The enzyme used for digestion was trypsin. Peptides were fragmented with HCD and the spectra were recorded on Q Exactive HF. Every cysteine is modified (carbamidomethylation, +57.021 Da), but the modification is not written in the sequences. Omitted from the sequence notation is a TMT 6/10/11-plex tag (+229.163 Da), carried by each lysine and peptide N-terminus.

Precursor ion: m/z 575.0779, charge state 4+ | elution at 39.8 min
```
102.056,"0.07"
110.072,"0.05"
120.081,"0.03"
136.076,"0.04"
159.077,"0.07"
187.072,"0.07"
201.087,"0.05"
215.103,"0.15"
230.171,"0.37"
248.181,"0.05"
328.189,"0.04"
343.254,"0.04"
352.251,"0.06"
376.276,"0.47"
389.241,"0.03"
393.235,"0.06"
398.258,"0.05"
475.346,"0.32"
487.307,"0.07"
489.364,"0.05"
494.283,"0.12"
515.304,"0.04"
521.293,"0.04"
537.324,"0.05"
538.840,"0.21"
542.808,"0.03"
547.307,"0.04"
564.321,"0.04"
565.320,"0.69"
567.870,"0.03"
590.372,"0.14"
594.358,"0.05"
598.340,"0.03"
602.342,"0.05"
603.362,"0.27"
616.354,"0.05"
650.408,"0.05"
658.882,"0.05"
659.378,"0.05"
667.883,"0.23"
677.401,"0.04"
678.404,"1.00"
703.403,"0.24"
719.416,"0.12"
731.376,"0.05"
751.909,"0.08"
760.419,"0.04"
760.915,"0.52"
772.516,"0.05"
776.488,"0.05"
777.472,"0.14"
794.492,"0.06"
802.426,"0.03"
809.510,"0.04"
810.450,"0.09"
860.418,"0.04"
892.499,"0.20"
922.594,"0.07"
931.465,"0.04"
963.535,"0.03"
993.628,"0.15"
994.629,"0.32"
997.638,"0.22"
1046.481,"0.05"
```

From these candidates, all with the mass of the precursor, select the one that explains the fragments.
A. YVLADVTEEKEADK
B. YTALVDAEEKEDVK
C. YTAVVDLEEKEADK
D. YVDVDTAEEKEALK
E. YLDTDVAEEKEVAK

B, that is, YTALVDAEEKEDVK. b and y ions matched to peaks: 2 for A, 17 for B, 4 for C, 4 for D and 2 for E.

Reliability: very strong
Peak annotations: 102.056 immonium E, 136.076 immonium Y, 159.077 internal-DA-28, 187.072 internal-DA, 201.087 internal-AE, 215.103 internal-VD, 230.171 whole tag, 328.189 internal-LVD, 376.276 y1, 393.235 b1, 475.346 y2, 487.307 internal-EK, 494.283 b2, 537.324 a3, 538.840 y5^2+, 547.307 b3-18, 565.320 b3, 590.372 y3, 594.358 y6-18^2+, 598.340 internal-EEK-18, 603.362 y6^2+, 616.354 internal-EEK, 650.408 a4, 658.882 y7-18^2+, 659.378 y7-18^2+ isotope, 667.883 y7^2+, 678.404 b4, 703.403 y8^2+, 719.416 y4, 731.376 internal-EKED, 751.909 y9-18^2+, 760.915 y9^2+, 777.472 b5, 810.450 y10^2+, 892.499 b6, 963.535 b7